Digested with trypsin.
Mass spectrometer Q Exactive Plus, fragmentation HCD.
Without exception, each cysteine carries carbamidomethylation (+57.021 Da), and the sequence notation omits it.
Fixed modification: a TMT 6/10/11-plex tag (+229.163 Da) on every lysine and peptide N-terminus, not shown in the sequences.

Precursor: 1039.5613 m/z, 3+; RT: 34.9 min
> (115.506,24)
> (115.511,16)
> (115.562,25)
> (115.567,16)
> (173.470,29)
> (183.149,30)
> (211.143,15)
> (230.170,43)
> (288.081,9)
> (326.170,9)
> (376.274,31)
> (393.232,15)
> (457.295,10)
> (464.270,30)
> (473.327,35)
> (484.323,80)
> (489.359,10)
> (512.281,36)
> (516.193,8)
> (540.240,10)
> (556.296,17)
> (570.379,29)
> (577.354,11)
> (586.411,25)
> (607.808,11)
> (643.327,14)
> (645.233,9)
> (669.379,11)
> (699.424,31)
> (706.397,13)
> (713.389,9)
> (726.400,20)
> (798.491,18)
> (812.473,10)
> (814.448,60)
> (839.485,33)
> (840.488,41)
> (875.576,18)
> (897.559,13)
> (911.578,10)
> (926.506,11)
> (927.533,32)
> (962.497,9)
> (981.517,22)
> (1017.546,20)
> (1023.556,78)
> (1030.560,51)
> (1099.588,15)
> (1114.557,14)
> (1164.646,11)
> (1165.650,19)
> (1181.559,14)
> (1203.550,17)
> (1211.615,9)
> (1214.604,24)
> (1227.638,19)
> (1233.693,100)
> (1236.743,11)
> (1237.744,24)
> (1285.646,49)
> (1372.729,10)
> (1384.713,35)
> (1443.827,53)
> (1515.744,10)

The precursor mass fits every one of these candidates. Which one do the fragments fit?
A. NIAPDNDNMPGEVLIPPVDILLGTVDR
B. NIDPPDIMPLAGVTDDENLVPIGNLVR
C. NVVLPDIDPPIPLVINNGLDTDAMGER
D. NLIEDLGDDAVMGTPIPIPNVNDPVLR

Pick D, NLIEDLGDDAVMGTPIPIPNVNDPVLR.

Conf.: fairly confident
Peak annotations: {"internal PI-CO": 183.149, "internal PI": 211.143, "whole tag": 230.170, "internal GDD": 288.081, "b2": 457.295, "y4": 484.323, "y9²⁺": 512.281, "internal PNVND": 540.240, "b3": 570.379, "b4": 699.424, "y6": 713.389, "b5": 814.448, "y8": 926.506, "b6": 927.533, "y9": 1023.556, "b8": 1099.588, "b9": 1214.604, "y11": 1233.693, "b10": 1285.646, "b11": 1384.713, "y13": 1443.827, "b12": 1515.744}